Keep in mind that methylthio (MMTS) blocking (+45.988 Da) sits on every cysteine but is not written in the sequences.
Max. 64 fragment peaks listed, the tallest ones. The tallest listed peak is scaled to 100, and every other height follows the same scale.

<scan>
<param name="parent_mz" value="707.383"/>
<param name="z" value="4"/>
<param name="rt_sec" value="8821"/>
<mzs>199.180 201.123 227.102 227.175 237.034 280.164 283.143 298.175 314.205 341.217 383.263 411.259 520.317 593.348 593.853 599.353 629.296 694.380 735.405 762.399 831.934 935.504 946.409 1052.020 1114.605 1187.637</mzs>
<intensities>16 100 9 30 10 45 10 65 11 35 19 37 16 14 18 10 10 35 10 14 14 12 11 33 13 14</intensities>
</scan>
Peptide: SILPSILPEVDSM[Oxidation]QLHDLKPSYSLK, 90%
Molecular formula: C127H208N30O40S
Bond coverage: 7 of 24
Protein's organism: Saccharomyces cerevisiae
Neutral mass: 2825.503 Da
Residues whose order the peaks leave open: S1-I2, S5-L7, P8-D11, S12-L15, H16-K19, P20-K25
Peak identities:
b2: 201.123
internal LPS-H2O: 280.164
internal LPS: 298.175
b3: 314.205
a4: 383.263
b4: 411.259
y6: 694.380
y14(2+): 831.934
y18(2+): 1052.020
y10: 1187.637

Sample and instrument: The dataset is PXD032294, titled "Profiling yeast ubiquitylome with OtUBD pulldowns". In terms of species, the sample is from Saccharomyces cerevisiae. Proteins were cut into peptides with trypsin. Instrument: Q Exactive.